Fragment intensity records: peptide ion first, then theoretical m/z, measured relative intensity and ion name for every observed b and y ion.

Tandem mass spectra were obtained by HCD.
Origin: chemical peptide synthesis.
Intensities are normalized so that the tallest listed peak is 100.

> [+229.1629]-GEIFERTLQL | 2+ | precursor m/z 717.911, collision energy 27
260.1605	13 (y2+)
287.1917	8 (b1+)
416.2343	26 (b2+)
481.2689	19 (b6++)
529.3184	14 (b3+)
531.7927	11 (b7++)
588.3347	21 (b8++)
630.3933	25 (y5+)
652.3640	100 (b9++)
676.3867	10 (b4+)
805.4293	27 (b5+)
906.5043	9 (y7+)
1019.5884	18 (y8+)
1175.6622	7 (b8+)

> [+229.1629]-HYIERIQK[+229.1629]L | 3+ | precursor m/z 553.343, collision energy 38
132.1019	5 (y1+)
184.1182	4 (b1++)
265.6499	9 (b2++)
322.1919	11 (b3++)
367.2291	83 (b1+)
386.7132	17 (b4++)
443.8054	59 (y5++)
464.7637	45 (b5++)
489.3598	57 (y2+)
508.3267	14 (y6++)
530.2924	72 (b2+)
564.8687	28 (y7++)
585.3351	11 (b7++)
617.4184	68 (y3+)
643.3765	35 (b3+)
646.4004	100 (y8++)
730.5024	48 (y4+)
772.4191	27 (b4+)
1169.6628	5 (b7+)
1291.7936	8 (y8+)

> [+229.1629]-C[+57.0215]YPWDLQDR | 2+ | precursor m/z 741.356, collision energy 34
175.1190	76 (y1+)
290.1459	4 (y2+)
390.2009	61 (b1+)
418.2045	5 (y3+)
531.2885	100 (y4+)
553.2642	50 (b2+)
646.3155	5 (y5+)
650.3170	2 (b3+)
832.3948	4 (y6+)
836.3962	6 (b4+)
929.4476	28 (y7+)
951.4232	61 (b5+)
1064.5073	7 (b6+)
1092.5109	12 (y8+)
1307.5928	9 (b8+)

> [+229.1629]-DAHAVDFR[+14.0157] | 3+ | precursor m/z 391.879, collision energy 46
189.1346	22 (y1+)
277.1502	4 (b3++)
336.2030	37 (y2+)
345.1971	100 (b1+)
416.2343	35 (b2+)
451.2299	2 (y3+)
553.2932	2 (b3+)

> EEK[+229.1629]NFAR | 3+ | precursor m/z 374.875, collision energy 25
175.1190	58 (y1+)
197.1159	5 (y3++)
246.1561	99 (y2+)
254.1373	2 (y4++)
259.0925	6 (b2+)
365.7003	4 (b4++)
393.2245	61 (y3+)
432.7663	100 (y5++)
497.2876	23 (y6++)
507.2674	52 (y4+)
616.3503	6 (b3+)
730.3933	2 (b4+)

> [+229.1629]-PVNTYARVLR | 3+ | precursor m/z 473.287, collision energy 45
175.1190	100 (y1+)
288.2030	14 (y2+)
307.7085	1 (y5++)
327.2230	6 (b1+)
387.2714	15 (y3+)
389.2401	2 (y6++)
426.2914	51 (b2+)
439.7640	1 (y7++)
496.7854	3 (y8++)
516.2954	7 (b7++)
540.3343	46 (b3+)
546.3196	3 (y9++)
614.4097	5 (y5+)
622.3716	3 (b9++)
641.3820	15 (b4+)
777.4730	3 (y6+)
804.4453	3 (b5+)
875.4824	3 (b6+)
878.5207	2 (y7+)
992.5636	3 (y8+)
1031.5835	5 (b7+)
1091.6320	2 (y9+)